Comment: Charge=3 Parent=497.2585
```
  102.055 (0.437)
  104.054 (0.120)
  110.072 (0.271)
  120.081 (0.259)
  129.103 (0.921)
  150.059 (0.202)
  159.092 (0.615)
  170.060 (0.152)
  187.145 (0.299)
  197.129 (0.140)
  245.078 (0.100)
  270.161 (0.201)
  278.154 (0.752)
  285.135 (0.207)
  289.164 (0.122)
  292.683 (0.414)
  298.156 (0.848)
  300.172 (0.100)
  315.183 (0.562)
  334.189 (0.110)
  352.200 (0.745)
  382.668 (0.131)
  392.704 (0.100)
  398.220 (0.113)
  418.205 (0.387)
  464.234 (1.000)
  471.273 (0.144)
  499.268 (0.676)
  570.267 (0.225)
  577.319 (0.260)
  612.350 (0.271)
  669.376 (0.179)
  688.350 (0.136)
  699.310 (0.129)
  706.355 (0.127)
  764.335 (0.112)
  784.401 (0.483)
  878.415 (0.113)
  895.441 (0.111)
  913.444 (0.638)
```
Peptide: TIHFIGDEIWKM
Confidence in the match: very high, 99%
Mods: none
Elemental formula: C70H104N16O18S
Calculated monoisotopic mass: 1488.7435 Da
Error: +6.8 ppm
Bond coverage: 9 of 11
Measured neutral mass: 1488.754 Da
Order not fixed by the main ion series: T1-H3
Peak assignments:
  150.059 y1 +M
  278.154 y2 +K
  464.234 y3 +W
  577.319 y4 +I
  289.164 y4++
  706.355 y5 +E
  878.415 y7 +GD
  352.200 b3 +TIH
  499.268 b4 +F
  612.350 b5 +I
  669.376 b6 +G
  784.401 b7 +D
  392.704 b7++
  913.444 b8 +E
  688.350 y5-H2O
  197.129 b2-H2O
  334.189 b3-H2O
  895.441 b8-H2O
  187.145 a2
  471.273 a4
  245.078 int DE
  285.135 int HF
  300.172 int IW
  315.183 int WK
  398.220 int IHF
  102.055 imm(E)
  104.054 imm(M)
  110.072 imm(H)
  120.081 imm(F)
  159.092 imm(W)

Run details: The study's record names Nitratidesulfovibrio vulgaris str. Hildenborough and Methanococcus maripaludis S2. Experimental condition: material: whole cells; medium: CCMA medium, anaerobic, 37 °C; time: stationary phase. Digest: trypsin. Peptides were fragmented with HCD and the spectra were recorded on Orbitrap Exploris 480.